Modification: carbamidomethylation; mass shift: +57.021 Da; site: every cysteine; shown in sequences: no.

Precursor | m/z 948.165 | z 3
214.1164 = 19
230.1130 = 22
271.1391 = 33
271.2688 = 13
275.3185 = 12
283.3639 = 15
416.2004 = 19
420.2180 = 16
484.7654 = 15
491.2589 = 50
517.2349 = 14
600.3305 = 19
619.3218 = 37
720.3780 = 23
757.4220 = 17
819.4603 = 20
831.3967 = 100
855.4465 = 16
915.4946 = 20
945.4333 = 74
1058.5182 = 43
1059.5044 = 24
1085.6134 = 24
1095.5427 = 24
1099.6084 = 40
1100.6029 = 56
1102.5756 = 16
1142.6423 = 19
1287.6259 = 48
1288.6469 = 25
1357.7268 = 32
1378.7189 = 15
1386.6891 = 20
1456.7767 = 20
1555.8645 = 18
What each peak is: 214.1164 internal VGG | 230.1130 internal QT | 416.2004 y9²⁺ | 420.2180 y4 | 484.7654 b8-H2O²⁺ | 491.2589 y5 | 600.3305 b11²⁺ | 720.3780 b14-NH3²⁺ | 757.4220 b6 | 831.3967 y9 | 945.4333 y10 | 1058.5182 y11 | 1085.6134 b9 | 1142.6423 b10 | 1287.6259 y13 | 1357.7268 b13 | 1386.6891 y14 | 1456.7767 b14 | 1555.8645 b15
Best hit: RPYIVQQTVGGTGVVTQINPGAN(+0.98)ATGSR, probability 0.90
Modifications: deamidation on N23
Elemental formula: C121H200N38O41

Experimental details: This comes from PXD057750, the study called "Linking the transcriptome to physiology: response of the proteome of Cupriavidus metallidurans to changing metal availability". The sample was sourced from Cupriavidus metallidurans CH34. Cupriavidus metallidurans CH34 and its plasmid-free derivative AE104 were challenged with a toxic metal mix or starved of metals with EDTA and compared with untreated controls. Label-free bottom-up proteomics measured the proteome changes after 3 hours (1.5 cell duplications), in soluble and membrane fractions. The sample: medium: Tris-buffered mineral salt medium with sodium gluconate. Protein digestion was performed with trypsin. Run on Orbitrap Exploris 480, fragmented with HCD.